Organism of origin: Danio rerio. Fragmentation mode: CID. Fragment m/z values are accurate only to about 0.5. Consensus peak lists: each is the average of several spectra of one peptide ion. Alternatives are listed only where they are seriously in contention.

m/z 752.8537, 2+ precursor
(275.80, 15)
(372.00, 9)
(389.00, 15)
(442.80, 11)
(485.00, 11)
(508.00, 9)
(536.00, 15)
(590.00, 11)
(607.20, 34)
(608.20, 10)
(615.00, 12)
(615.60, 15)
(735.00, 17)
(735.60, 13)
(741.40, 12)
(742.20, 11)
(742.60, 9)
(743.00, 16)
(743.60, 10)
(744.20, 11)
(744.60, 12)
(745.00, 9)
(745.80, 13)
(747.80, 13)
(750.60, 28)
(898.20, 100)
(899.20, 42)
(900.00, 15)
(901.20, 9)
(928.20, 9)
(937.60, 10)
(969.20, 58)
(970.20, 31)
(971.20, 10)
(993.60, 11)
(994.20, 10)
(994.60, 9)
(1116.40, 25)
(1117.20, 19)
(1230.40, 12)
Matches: {"FQIFAPNQQQM(ox)H": "fairly confident"}
Modifications: oxidation on M11
Elemental formula: C67H97N19O19S
Calculated monoisotopic mass: 1503.6929 Da
Backbone bonds with an ion: 4 of 11
Protein match: ES1 protein, mitochondrial (es1, Q90257)
Species: Danio rerio
Labelled peaks: [(275.80, "b(2)"), (372.00, "b(3)-NH3"), (389.00, "b(3)"), (485.00, "y(8)(2+)"), (508.00, "a(4)"), (536.00, "b(4)"), (590.00, "b(5)-NH3"), (607.20, "b(5)"), (608.20, "b(5)+i"), (615.00, "y(10)(2+)"), (743.60, "parent-H2O(2+)"), (898.20, "y(7)"), (899.20, "y(7)+i"), (928.20, "b(8)-H2O"), (969.20, "y(8)"), (970.20, "y(8)+i"), (1116.40, "y(9)")]